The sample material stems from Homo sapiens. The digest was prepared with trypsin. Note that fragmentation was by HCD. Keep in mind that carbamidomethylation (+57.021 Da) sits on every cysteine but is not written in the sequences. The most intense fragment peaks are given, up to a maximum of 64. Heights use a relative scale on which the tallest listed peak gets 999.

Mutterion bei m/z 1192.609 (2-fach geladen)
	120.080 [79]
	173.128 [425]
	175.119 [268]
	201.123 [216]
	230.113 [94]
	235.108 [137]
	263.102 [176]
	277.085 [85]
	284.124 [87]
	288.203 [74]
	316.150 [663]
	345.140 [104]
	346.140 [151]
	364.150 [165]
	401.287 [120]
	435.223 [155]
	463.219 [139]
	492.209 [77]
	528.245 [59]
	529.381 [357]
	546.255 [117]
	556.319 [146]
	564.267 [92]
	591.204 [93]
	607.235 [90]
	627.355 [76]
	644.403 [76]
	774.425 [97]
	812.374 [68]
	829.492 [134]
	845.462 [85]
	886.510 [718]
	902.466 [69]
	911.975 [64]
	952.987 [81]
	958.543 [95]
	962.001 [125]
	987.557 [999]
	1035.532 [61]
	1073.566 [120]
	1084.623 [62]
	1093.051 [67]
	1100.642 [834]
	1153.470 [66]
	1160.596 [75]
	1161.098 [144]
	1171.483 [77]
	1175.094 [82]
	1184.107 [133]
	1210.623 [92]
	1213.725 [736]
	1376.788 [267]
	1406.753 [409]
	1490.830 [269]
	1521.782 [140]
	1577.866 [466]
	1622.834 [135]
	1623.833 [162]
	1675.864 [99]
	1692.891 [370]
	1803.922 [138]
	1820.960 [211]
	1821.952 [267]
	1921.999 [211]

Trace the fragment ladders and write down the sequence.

The precursor at m/z 1192.609, charge 2+, has a neutral mass of 2383.203 Da.

y series, read from the C-terminus, beginning at water plus a proton (19.018):
y1 175.119: +156.101 = R
y2 288.203: +113.084 = L/I
y3 401.287: +113.084 = L/I
y4 529.381: +128.094 = K
y5 644.403: +115.022 = D
y7 829.492: +185.089 = a gap that could be A + N, or G + Q
y8 886.510: +57.018 = G
y9 987.557: +101.047 = T
y10 1100.642: +113.085 = L/I
y11 1213.725: +113.083 = L/I
y12 1376.788: +163.063 = Y
y13 1490.830: +114.042 = N
y14 1577.866: +87.036 = S
y15 1692.891: +115.025 = D
y16 1820.960: +128.069 = Q
y17 1921.999: +101.039 = T
How far from the last y ion to MH+? 462.21 = an unassigned stretch

From a start of one proton (1.007), the b ions read from the N-terminal end:
b2 201.123: +200.116 = a gap that could be L/I + S, or T + V
b3 316.150: +115.027 = D
b4 463.219: +147.069 = F
b5 564.267: +101.048 = T
b ion 1171.483: +607.216 = an unassigned stretch

Sequence with mass gaps: [200.116]DFTQDSNYLLTG[185.089]DKLLR. Any L could be I.

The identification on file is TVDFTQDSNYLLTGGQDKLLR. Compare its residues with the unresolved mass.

TV accounts for the 200.116 gap (calc. 200.116).
GQ accounts for the 185.089 gap (calc. 185.080).
Its calculated mass is 2383.202 Da, and the precursor gives 2383.203.

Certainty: 99%
What each peak is:
mz,ion
120.08,imm. F
173.13,a2
175.12,y1
201.12,b2
230.11,internal TQ
235.11,internal DF-28
263.10,internal DF
288.20,y2
316.15,b3
345.14,internal TQD
346.14,internal DFT-18
364.15,internal DFT
401.29,y3
435.22,a4
463.22,b4
492.21,internal DFTQ
529.38,y4
546.26,b5-18
564.27,b5
644.40,y5
829.49,y7
886.51,y8
902.47,y16-17^2+
952.99,y17-17^2+
987.56,y9
1100.64,y10
1153.47,b10-18
1171.48,b10
1213.73,y11
1376.79,y12
1490.83,y13
1577.87,y14
1675.86,y15-17
1692.89,y15
1803.92,y16-17
1820.96,y16
1821.95,y16 isotope
1922.00,y17